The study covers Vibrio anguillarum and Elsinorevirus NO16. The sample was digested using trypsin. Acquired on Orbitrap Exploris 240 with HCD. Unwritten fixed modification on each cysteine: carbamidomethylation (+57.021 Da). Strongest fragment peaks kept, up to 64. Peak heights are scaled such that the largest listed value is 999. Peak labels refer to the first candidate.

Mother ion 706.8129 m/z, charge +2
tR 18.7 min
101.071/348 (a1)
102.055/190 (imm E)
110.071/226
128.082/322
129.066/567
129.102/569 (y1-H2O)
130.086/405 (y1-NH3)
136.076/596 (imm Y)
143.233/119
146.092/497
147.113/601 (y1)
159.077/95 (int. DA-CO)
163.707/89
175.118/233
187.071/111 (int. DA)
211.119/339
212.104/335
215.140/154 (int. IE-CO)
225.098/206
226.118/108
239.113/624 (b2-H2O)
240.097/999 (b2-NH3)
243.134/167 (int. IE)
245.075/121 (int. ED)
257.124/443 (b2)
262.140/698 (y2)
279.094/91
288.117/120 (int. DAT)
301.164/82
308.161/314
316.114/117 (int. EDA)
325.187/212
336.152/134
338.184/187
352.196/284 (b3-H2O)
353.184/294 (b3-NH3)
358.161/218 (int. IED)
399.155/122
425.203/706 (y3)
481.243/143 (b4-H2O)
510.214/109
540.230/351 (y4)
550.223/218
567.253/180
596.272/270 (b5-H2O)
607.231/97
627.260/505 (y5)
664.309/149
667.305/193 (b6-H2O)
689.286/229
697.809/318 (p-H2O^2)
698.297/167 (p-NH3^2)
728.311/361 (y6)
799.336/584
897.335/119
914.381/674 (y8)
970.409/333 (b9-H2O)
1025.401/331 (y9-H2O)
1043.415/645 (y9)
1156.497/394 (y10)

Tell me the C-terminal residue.
Lysine, written K.

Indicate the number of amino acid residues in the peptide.
Its length is 12 residues.

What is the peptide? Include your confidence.
QQIEDATSDYDK
Conf.: 0.99

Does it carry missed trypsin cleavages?
Zero.

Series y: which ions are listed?
y1, y2, y3, y4, y5, y6, y8, y9 and y10.

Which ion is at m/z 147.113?
The identity of the m/z 147.113 peak is y1: the last residue (K), charge 1+.

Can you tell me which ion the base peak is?
The ion observed at m/z 240.097 is b2-NH3. It represents the first 2 residues (QQ), charge 1+ after loss of ammonia.